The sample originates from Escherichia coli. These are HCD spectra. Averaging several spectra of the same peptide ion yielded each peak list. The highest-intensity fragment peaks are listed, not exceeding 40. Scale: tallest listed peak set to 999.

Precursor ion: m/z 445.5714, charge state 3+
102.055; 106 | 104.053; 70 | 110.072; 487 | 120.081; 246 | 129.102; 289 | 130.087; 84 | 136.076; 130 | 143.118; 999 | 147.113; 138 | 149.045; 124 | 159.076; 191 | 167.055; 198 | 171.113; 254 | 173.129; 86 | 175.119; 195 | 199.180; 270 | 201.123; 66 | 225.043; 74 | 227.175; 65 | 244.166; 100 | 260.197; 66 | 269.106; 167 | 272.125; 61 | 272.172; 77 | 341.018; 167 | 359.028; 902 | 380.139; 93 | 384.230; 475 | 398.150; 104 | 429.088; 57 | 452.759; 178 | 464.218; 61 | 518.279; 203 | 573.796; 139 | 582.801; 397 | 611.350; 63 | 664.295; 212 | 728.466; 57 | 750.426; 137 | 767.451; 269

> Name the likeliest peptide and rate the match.
GLEMHPLERPR [99%]

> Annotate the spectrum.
{"143.118": "a2", "110.072": "imm H", "384.230": "y6(2+)", "582.801": "y9(2+)", "767.451": "y6", "171.113": "b2", "518.279": "y8(2+)", "175.119": "y1", "452.759": "y7(2+)", "269.106": "int. MH", "573.796": "y9-H2O(2+)", "750.426": "y6-NH3", "102.055": "imm E", "398.150": "int. EMH", "380.139": "int. EMH-H2O", "272.172": "y2", "104.053": "imm M"}